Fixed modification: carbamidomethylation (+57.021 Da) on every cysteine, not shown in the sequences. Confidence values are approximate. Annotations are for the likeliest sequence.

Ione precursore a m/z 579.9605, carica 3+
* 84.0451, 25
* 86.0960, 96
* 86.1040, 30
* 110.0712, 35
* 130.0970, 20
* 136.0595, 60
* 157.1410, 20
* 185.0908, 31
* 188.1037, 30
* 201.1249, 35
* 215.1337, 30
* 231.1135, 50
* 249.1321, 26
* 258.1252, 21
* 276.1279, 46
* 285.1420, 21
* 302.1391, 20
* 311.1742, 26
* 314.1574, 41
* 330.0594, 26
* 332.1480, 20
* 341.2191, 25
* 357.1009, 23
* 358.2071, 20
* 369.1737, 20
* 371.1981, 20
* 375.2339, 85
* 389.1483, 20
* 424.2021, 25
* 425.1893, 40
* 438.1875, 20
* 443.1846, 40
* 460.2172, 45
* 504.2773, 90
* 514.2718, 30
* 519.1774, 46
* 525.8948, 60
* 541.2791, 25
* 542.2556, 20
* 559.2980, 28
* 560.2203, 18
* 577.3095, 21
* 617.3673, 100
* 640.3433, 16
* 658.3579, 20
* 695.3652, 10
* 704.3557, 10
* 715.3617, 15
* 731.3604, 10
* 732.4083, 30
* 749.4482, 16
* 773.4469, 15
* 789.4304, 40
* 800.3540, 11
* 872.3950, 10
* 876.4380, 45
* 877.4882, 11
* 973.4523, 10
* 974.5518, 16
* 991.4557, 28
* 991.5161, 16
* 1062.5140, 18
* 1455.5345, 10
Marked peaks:
84.0451: immonium E-H2O
86.0960: immonium L/I
258.1252: b2-H2O
358.2071: y3-NH3
375.2339: y3
460.2172: b4-H2O
504.2773: y4
559.2980: b5-H2O
577.3095: b5
617.3673: y5
658.3579: b6-H2O
715.3617: y6-NH3
876.4380: y8
973.4523: y9-H2O
991.4557: y9
1062.5140: y10
Top hit: QFTTVVADSGDIESIR
Confidence: strong
PTMs: none
Elemental formula: C74H120N20O28
Monoisotopic mass: 1736.8581 Da
Error: +0.9 ppm
Explained intensity: 35%
Bond coverage: 7 of 15
Order not fixed by the main ion series: Q1-V5, S9-D11, S14-R16

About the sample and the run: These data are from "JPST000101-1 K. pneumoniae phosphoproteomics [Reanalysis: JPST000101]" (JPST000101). The sample was sourced from Klebsiella pneumoniae. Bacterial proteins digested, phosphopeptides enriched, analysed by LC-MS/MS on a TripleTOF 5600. Experimental condition: extract: phosphopeptide enrichment. For digestion, trypsin was used. Spectrometer: TripleTOF 5600.